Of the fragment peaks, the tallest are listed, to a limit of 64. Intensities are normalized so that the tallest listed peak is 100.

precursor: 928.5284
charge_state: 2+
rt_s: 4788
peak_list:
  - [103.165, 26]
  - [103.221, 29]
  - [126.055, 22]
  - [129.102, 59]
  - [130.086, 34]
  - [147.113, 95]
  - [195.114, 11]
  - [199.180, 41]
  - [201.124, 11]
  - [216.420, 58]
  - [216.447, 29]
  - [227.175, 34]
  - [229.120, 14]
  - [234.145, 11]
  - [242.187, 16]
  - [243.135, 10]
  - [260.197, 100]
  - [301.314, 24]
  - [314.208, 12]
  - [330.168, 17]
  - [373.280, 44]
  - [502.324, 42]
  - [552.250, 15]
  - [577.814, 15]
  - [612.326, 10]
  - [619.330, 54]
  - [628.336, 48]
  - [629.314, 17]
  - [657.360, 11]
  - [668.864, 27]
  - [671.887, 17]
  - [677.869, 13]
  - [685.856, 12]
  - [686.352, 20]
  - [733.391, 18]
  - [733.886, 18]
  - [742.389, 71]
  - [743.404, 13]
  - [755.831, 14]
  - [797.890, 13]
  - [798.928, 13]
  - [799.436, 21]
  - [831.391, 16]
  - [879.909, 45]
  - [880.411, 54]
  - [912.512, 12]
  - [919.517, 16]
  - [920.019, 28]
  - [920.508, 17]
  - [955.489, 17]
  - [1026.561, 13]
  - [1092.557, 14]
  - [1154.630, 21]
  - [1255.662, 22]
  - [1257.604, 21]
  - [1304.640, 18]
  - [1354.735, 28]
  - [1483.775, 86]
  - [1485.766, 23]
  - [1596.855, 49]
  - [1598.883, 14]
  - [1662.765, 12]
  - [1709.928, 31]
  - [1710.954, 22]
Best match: LLSAEERINQTVEILK (0.99)
Mods: none
Formula: C81H142N22O27
Theoretical neutral mass: 1855.0415 Da
Error: +0.4 ppm
Cleavages seen: 12 of 15
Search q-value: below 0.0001
Residues whose order the peaks leave open: A4-E5, E6-R7
Labelled peaks: 129.10 = y1-H2O | 130.09 = y1-NH3 | 147.11 = y1 | 199.18 = a2 | 201.12 = LS internal | 227.18 = b2 | 229.12 = VE internal | 242.19 = y2-H2O | 243.14 = EI internal | 260.20 = y2 | 314.21 = b3 | 330.17 = TVE internal | 373.28 = y3 | 502.32 = y4 | 577.81 = b10 2+ | 619.33 = b11-H2O 2+ | 628.34 = b11 2+ | 668.86 = b12-H2O 2+ | 671.89 = y11 2+ | 677.87 = b12 2+ | 733.39 = b13-H2O 2+ | 733.89 = b13-NH3 2+ | 742.39 = b13 2+ | 798.93 = b14 2+ | 799.44 = b7 | 912.51 = b8 | 919.52 = prec-H2O 2+ | 920.02 = prec-NH3 2+ | 1026.56 = b9 | 1255.66 = b11 | 1354.74 = b12 | 1483.78 = b13 | 1596.86 = b14 | 1709.93 = b15

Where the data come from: Organism(s): Mus musculus. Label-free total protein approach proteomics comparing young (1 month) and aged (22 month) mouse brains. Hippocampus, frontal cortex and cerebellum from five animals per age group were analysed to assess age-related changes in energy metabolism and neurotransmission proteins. Recorded for this sample: strain: C57BL/10J; extract: SDS lysate, MED FASP LysC and trypsin digest. The enzyme used for digestion was trypsin. Fragmentation was carried out by HCD, with Q Exactive HF as the instrument.